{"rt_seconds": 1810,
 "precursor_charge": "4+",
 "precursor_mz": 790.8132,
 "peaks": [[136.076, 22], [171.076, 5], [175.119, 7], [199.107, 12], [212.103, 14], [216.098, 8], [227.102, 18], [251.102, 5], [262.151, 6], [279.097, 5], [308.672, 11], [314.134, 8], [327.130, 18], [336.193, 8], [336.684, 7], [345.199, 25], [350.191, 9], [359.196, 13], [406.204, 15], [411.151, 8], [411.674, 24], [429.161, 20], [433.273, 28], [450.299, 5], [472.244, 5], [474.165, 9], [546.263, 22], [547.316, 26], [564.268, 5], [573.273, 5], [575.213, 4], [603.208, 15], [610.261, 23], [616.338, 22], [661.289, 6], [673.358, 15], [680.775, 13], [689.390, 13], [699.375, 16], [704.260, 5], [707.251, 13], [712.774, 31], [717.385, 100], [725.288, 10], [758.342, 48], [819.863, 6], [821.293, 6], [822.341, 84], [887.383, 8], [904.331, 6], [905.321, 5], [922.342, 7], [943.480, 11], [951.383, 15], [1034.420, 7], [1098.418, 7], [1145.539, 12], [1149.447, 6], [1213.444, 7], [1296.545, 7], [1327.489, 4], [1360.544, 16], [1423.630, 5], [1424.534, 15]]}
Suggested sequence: [+304.2071]-QNS[+79.9663]TPESDYDNTPNDM[+15.9949]EPDGM[+15.9949]GSSR - 90% or [+304.2071]-QNST[+79.9663]PESDYDNTPNDM[+15.9949]EPDGM[+15.9949]GSSR - 5%
The doubt is over which residue is modified.
PTMs: a TMTpro tag on the N-terminus, phosphorylation on S3, oxidation on M16 and oxidation on M21
Molecular formula: C115[13C]7H188N33[15N]2O57PS2
Calculated mass: 3159.2243 Da
Precursor error: -0.2 ppm
Explained intensity: 80%
Protein's organism: Homo sapiens
Measured neutral mass: 3159.224 Da
Order not fixed by the main ion series: S3-T12, G20-M21, G22-S23
What each peak is for the leading candidate:
136.076	immonium Y
175.119	y1
199.107	TP internal
212.103	PN internal
216.098	NT internal
227.102	PE internal
251.102	DY-CO internal
262.151	y2
279.097	DY internal
314.134	PES internal
327.130	PND internal
406.204	y4
411.674	y8²⁺
429.161	PESD internal
433.273	b1
474.165	PNDM[+15.9949] internal
546.263	y6-CH4SO
547.316	b2
603.208	PNDM[+15.9949]E internal
610.261	y6
616.338	b3-H3PO4
661.289	y7-CH4SO
680.775	y13-CH4SO²⁺
704.260	y13-NH3²⁺
707.251	PESDYD internal
712.774	y13²⁺
717.385	b4-H3PO4
725.288	y7
758.342	y8-CH4SO
822.341	y8
887.383	y9-CH4SO
943.480	b6-H3PO4
951.383	y9
1034.420	y10-CH4SO
1098.418	y10
1145.539	b8-H3PO4
1149.447	y11-CH4SO
1213.444	y11
1327.489	y12
1360.544	y13-CH4SO
1423.630	b10-H3PO4
1424.534	y13

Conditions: Sample: Homo sapiens. The sample: run type: fraction series; extract: Fe-NTA phosphopeptide enrichment; fraction: 5. The peptides result from digestion with trypsin. Peptides were fragmented with HCD and the spectra were recorded on Orbitrap Ascend.